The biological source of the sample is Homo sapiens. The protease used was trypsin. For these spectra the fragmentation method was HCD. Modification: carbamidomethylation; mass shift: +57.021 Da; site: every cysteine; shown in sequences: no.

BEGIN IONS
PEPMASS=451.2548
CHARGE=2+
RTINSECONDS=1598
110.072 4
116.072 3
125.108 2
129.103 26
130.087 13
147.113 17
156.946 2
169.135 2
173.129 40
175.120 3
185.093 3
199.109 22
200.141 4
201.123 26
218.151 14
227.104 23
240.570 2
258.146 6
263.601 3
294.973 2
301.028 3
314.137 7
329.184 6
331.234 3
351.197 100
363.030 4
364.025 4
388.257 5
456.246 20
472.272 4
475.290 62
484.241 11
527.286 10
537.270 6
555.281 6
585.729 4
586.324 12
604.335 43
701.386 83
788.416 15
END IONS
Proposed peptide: ISPESGLAK
Probability: 99%
Chemical formula: C39H68N10O14
Calculated mass: 900.4916 Da
Precursor mass error: +3.8 ppm
From protein: Armadillo-like helical domain-containing protein 4 (ARMH4, Q86TY3)
Position in protein: 134-142
Species: Homo sapiens
Observed mass: 900.495 Da
Order not fixed by the main ion series: none
Assigned peaks: 129.103 y1-H2O, 130.087 y1-NH3, 147.113 y1, 173.129 a2, 185.093 internal-SP, 199.109 internal-PE-CO, 200.141 y2-H2O, 201.123 b2, 218.151 y2, 227.104 internal-PE, 258.146 internal-SGL, 314.137 internal-SPE, 329.184 internal-SGLA, 331.234 y3, 351.197 y7++, 388.257 y4, 475.290 y5, 484.241 internal-PESGL, 555.281 internal-PESGLA, 586.324 y6-H2O, 604.335 y6, 701.386 y7, 788.416 y8